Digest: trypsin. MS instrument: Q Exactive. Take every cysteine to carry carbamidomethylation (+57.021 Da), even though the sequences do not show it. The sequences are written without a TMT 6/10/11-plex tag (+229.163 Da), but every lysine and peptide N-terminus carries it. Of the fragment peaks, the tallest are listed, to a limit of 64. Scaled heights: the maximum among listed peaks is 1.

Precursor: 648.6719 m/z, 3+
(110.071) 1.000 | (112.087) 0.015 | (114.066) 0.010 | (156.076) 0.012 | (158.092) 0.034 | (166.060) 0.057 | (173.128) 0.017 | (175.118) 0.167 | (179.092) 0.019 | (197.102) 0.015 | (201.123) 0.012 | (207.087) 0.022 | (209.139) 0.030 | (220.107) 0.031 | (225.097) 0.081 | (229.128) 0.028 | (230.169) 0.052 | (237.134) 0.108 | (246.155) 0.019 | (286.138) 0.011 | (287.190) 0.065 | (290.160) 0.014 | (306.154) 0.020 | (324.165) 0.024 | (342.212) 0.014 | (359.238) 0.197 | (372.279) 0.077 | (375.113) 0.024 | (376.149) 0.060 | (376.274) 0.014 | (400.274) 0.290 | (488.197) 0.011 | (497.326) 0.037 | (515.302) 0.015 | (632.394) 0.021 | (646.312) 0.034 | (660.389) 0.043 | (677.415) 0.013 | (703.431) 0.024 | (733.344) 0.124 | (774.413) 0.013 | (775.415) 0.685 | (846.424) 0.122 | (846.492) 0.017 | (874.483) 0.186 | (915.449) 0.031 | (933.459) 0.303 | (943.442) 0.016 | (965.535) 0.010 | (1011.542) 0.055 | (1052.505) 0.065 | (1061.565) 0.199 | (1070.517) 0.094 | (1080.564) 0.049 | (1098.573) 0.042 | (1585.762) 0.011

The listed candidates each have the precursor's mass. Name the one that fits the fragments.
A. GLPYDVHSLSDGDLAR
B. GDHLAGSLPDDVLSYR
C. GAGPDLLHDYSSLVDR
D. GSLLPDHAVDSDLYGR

Selected: A, GLPYDVHSLSDGDLAR.

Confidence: near certain, 99%
Peak annotations: immonium H = 110.071, immonium R-NH3 = 112.087, y(1)-NH3 = 158.092, int SL-CO = 173.128, y(1) = 175.118, int HS-CO = 197.102, int SL = 201.123, int HS-H2O = 207.087, int VH-CO = 209.139, int HS = 225.097, y(2)-NH3 = 229.128, cleaved tag = 230.169, int VH = 237.134, y(2) = 246.155, int GDL = 286.138, b(1) = 287.190, int VHS-H2O = 306.154, int VHS = 324.165, y(3)-NH3 = 342.212, y(3) = 359.238, a(2) = 372.279, int SDGD = 375.113, int PYD = 376.149, b(2) = 400.274, b(3) = 497.326, a(4) = 632.394, y(6) = 646.312, b(4) = 660.389, y(7) = 733.344, b(5) = 775.415, y(8) = 846.424, a(6) = 846.492, b(6) = 874.483, y(9)-H2O = 915.449, y(9) = 933.459, b(7) = 1011.542, y(10)-H2O = 1052.505, y(10) = 1070.517, b(8)-H2O = 1080.564, b(8) = 1098.573, b(13) = 1585.762